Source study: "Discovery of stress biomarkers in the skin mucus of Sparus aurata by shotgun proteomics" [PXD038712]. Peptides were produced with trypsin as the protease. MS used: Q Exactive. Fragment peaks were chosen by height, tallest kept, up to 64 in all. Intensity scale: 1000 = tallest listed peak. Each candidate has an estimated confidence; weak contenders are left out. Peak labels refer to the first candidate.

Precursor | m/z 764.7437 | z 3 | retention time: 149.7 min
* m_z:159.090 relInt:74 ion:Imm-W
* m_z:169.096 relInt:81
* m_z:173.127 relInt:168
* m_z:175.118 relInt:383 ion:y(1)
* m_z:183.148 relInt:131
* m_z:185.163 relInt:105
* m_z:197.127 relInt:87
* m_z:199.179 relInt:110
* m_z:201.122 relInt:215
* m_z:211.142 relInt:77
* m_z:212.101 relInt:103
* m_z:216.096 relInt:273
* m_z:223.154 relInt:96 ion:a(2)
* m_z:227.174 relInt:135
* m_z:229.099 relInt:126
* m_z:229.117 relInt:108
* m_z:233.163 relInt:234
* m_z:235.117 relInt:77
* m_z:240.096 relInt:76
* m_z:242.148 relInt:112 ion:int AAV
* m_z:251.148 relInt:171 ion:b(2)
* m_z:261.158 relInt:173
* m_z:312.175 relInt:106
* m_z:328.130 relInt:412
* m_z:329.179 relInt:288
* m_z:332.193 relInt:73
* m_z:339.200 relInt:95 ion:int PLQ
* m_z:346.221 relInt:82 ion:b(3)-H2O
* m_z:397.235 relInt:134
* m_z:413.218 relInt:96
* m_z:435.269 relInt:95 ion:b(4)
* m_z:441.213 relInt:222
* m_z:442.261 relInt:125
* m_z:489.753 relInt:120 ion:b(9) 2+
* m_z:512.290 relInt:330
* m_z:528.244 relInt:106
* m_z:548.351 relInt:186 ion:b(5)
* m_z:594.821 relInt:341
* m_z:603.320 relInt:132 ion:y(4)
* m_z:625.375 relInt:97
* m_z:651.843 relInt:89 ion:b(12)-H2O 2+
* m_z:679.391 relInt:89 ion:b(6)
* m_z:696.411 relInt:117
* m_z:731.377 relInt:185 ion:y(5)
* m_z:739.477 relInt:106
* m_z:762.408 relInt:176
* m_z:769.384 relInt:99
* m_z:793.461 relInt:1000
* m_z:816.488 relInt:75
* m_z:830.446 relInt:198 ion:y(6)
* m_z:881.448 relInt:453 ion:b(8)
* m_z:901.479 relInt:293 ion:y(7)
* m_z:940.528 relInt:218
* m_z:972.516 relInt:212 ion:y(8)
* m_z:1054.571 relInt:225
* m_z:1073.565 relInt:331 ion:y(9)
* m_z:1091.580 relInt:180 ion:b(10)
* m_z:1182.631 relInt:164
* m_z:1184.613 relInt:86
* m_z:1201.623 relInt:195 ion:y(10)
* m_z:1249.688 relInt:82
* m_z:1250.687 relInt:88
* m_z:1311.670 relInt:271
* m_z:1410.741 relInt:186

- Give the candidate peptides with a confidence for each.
  HLLALMSDPLQTAAVQWLER
Assignment confidence: 99%

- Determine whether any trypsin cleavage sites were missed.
  None.

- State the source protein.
  Adenylosuccinate lyase (ADSL, A0A671WJR6), residues 330 to 349.

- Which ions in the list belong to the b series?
  b2, b4, b5, b6, b8, b9 and b10.